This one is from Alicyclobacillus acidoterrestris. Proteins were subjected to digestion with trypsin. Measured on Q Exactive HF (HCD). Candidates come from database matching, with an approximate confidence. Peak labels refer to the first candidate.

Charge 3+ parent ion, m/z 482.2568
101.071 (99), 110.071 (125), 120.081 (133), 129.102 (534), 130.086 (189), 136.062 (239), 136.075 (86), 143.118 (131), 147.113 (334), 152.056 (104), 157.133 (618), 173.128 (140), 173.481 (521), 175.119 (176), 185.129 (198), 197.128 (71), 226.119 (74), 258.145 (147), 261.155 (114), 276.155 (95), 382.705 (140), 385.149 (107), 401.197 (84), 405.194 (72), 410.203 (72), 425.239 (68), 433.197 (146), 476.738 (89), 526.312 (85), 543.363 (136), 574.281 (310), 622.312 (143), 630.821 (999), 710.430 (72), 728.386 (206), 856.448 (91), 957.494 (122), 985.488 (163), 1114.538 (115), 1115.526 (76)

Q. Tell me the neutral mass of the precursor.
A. A neutral mass of 1443.749 Da follows from (m/z − 1.00728) × 3.

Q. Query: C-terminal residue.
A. Lysine, symbol K.

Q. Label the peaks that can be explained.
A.
| m/z | ion |
|---|---|
| 101.07 | immonium Q |
| 129.10 | y1-H2O |
| 130.09 | y1-NH3 |
| 147.11 | y1 |
| 157.13 | a2 |
| 185.13 | b2 |
| 258.15 | y2-H2O |
| 276.16 | y2 |
| 405.19 | y3 |
| 574.28 | y10²⁺ |
| 622.31 | y11-NH3²⁺ |
| 630.82 | y11²⁺ |
| 710.43 | b7 |

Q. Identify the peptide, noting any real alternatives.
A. {"ALLARANMAQEEK": "secure"}

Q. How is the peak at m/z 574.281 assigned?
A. m/z: 574.281 | Ion: y10²⁺ | Description: the last 10 residues (ARANMAQEEK), charge 2+

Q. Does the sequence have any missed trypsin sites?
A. 1 (after R5).